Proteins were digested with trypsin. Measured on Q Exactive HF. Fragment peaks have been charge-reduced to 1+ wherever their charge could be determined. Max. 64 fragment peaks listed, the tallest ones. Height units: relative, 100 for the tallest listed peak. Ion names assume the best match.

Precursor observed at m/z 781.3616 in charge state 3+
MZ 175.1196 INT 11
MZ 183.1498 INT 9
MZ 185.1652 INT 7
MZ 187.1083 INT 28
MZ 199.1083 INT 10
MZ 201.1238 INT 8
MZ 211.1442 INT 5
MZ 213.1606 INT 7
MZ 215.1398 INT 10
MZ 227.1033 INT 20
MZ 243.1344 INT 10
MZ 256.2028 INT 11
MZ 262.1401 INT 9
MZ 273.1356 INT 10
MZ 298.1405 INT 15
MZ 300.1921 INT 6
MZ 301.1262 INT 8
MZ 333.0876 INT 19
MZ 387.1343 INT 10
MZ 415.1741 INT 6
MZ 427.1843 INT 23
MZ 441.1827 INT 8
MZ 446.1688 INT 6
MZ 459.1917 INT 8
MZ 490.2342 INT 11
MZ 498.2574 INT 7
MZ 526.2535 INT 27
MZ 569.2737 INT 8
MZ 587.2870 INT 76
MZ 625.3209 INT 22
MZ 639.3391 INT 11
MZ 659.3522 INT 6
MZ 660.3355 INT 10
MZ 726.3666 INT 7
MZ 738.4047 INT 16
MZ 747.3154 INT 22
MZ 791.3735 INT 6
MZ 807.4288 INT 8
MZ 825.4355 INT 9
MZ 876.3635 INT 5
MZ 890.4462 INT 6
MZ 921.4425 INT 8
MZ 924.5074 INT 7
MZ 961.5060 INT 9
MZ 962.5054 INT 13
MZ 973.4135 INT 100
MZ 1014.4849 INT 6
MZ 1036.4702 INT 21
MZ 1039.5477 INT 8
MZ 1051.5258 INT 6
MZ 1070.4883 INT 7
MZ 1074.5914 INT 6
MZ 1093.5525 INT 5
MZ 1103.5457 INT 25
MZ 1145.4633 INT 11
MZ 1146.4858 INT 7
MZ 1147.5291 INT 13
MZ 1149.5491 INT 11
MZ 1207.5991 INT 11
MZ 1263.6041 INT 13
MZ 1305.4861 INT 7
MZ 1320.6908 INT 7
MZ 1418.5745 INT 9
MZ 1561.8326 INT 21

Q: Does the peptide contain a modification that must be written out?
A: Yes, modified as follows: carbamidomethylation on C11 and carbamidomethylation on C16.

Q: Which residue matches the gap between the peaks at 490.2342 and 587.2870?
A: The gap comes to 97.0528. The residue that fits is proline (P), residue mass 97.0528.

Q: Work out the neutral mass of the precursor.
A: Mass (neutral) 2341.063 Da, computed as (m/z − 1.00728) × 3.

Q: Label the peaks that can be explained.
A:
262.14	y2
490.23	y4
587.29	y5
747.32	y6
876.36	y7
973.41	y8
1145.46	y10
1305.49	y11
1418.57	y12
187.11	b2
300.19	b3
726.37	b7
825.44	b8
924.51	b9
569.27	y5-H2O
807.43	b8-H2O
298.14	PEA internal
333.09	C(+57.02)GD internal
387.13	PEC(+57.02) internal
427.18	PEAE internal
441.18	PPMD internal
446.17	LC(+57.02)GD internal
526.25	PEAEV internal
625.32	PEAEVV internal

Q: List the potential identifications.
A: SVLPEAEVVLC(+57.02)GDPEC(+57.02)PPMDK
Estimated probability: 99%